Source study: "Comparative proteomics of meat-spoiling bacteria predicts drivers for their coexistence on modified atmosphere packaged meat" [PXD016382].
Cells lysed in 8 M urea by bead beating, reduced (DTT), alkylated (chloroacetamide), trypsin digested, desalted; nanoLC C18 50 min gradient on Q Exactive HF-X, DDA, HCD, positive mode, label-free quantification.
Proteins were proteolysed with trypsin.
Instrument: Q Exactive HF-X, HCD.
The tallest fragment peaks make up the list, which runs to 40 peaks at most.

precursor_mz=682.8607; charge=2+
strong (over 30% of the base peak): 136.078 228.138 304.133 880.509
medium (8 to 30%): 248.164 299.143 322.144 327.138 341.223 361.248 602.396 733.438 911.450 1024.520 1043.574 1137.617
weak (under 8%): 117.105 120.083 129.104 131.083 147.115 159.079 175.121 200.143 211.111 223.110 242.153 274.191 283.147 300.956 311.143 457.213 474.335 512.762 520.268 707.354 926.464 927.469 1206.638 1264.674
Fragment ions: 147.115 [y1], 248.164 [y2], 361.248 [y3], 474.335 [y4], 602.396 [y6], 733.438 [y7], 880.509 [y8], 1043.574 [y9], 1206.638 [y10], 159.079 [b2], 322.144 [b3], 129.104 [y1-H2O], 304.133 [b3-H2O], 131.083 [a2], 242.153 [int(GAL)], 283.147 [int(YF-CO)], 299.143 [int(YY-CO)], 311.143 [int(YF)], 327.138 [int(YY)], 120.083 [imm. F], 136.078 [imm. Y]
Likeliest peptide: ASYYFMGALLTK
Estimated probability: 0.99
Modified residues: none
Calculated monoisotopic mass: 1363.6846 Da
Precursor error: +16.3 ppm
Backbone bonds with an ion: 9 of 11
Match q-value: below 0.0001
Protein match: UDP-N-acetylglucosamine 1-carboxyvinyltransferase (murA, A0AAW8RAK4)
Location: 93-104
Taxon: Carnobacterium divergens
Precursor neutral mass: 1363.707 Da
Residues whose order the peaks leave open: A1-S2, G7-A8